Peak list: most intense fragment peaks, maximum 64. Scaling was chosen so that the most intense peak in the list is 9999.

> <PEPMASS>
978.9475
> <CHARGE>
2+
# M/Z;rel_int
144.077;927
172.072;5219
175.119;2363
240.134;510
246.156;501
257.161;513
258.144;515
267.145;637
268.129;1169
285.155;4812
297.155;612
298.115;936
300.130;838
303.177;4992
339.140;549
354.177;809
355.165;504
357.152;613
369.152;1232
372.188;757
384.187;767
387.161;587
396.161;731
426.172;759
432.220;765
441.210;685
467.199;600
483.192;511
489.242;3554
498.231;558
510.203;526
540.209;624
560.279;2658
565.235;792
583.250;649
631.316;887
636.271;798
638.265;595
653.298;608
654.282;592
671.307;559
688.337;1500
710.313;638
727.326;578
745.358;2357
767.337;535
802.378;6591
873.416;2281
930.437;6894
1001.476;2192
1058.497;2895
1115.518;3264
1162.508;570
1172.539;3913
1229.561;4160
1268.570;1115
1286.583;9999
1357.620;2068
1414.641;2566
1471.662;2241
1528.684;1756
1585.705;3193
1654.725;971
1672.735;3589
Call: NGLSGGGGAGGGGGAGAGGGAAGEGAR (99%)
Formula: C74H121N31O32
Theoretical neutral mass: 1955.8794 Da
Mass error: +0.5 ppm
Intensity explained: 87%
Taxon: Spodoptera frugiperda
Precursor neutral mass: 1955.880 Da
Ion assignments: 144.08: a2, 172.07: b2, 175.12: y1, 240.13: internal GLS-H2O, 246.16: y2, 257.16: a3, 258.14: internal GLS, 267.15: b3-H2O, 268.13: b3-NH3, 285.16: b3, 303.18: y3, 354.18: b4-H2O, 355.17: b4-NH3, 372.19: b4, 432.22: y4, 489.24: y5, 560.28: y6, 583.25: b8-NH3, 631.32: y7, 653.30: b9-H2O, 654.28: b9-NH3, 671.31: b9, 688.34: y8, 727.33: y21-H2O(2+), 745.36: y9, 767.34: b11-H2O, 802.38: y10, 873.42: y11, 930.44: y12, 1001.48: y13, 1058.50: y14, 1115.52: y15, 1172.54: y16, 1229.56: y17, 1268.57: y18-H2O, 1286.58: y18, 1357.62: y19, 1414.64: y20, 1471.66: y21, 1528.68: y22, 1585.71: y23, 1654.73: b24, 1672.74: y24

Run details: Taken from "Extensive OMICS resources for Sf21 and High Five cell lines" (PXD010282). Species listed for the study: Spodoptera frugiperda and Trichoplusia ni. Experimental condition: strain: Sf21; material: cells; extract: tryptic peptides, high pH reversed-phase prefractionated; method: MaxQuant Andromeda peak list, HCD FTMS. Peptides were generated by digestion with trypsin. Peaks come from MaxQuant's processed lists, in which most multiply charged fragments are given as 1+.